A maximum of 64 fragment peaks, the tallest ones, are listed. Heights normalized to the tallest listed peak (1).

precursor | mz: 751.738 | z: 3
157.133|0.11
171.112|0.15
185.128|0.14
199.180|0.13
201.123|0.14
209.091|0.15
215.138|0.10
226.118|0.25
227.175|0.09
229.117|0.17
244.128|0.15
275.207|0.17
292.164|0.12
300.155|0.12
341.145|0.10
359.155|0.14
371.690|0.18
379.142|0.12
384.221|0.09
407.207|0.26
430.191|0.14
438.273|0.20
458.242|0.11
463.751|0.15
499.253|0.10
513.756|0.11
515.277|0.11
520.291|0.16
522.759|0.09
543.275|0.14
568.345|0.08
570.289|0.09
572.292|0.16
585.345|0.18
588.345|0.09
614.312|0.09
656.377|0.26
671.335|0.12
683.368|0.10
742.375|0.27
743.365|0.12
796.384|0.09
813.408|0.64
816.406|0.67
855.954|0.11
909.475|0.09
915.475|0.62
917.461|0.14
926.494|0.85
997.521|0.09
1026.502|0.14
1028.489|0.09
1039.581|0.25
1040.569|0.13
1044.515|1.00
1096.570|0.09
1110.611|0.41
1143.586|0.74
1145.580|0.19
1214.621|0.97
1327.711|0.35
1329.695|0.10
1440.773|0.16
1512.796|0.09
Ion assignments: 157.133 (internal-AI-CO), 171.112 (internal-AV), 185.128 (internal-AI), 199.180 (internal-LL-CO), 201.123 (internal-VE-CO), 226.118 (b(2)-H2O), 227.175 (internal-LL), 229.117 (internal-VE), 244.128 (b(2)), 275.207 (y(2)), 292.164 (internal-YK), 300.155 (internal-DAI), 341.145 (b(3)-H2O), 359.155 (b(3)), 371.690 (b(7) 2+), 379.142 (internal-C(+57.02)AF), 384.221 (internal-AIQA), 407.207 (b(8) 2+), 430.191 (b(4)), 438.273 (y(3)), 458.242 (y(7) 2+), 463.751 (b(9) 2+), 513.756 (y(8)-H2O 2+), 520.291 (b(10) 2+), 522.759 (y(8) 2+), 543.275 (b(5)), 572.292 (y(9) 2+), 585.345 (y(4)), 656.377 (y(5)), 671.335 (b(6)), 742.375 (b(7)), 796.384 (b(8)-NH3), 813.408 (b(8)), 816.406 (y(6)), 855.954 (y(15) 2+), 909.475 (b(9)-NH3), 915.475 (y(7)), 926.494 (b(9)), 1026.502 (y(8)-H2O), 1039.581 (b(10)), 1044.515 (y(8)), 1110.611 (b(11)), 1143.586 (y(9)), 1214.621 (y(10)), 1327.711 (y(11)), 1440.773 (y(12))
Candidate: DKDAIQAALLAVEVC(+57.02)AFYKK, probability 99%
Mods: carbamidomethylation on C15 | Calculated mass: 2252.1875 Da | Share of listed intensity explained: 86% | Backbone bonds with an ion: 17 of 19 | Protein: Phosphoglucomutase (BATR1942_02255, A0ABN3Z9K5) | Protein positions: 416-435 | Protein's organism: Bacillus atrophaeus | Neutral mass: 2252.192 Da | Order not fixed by the main ion series: D1-K2

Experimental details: Organism: Bacillus atrophaeus ATCC 9372. Sample conditions: strain: ATCC 9372; material: spores; extract: SDS-PAGE single band, trypsin digest. Protease for the digest: trypsin. Run on Q Exactive HF.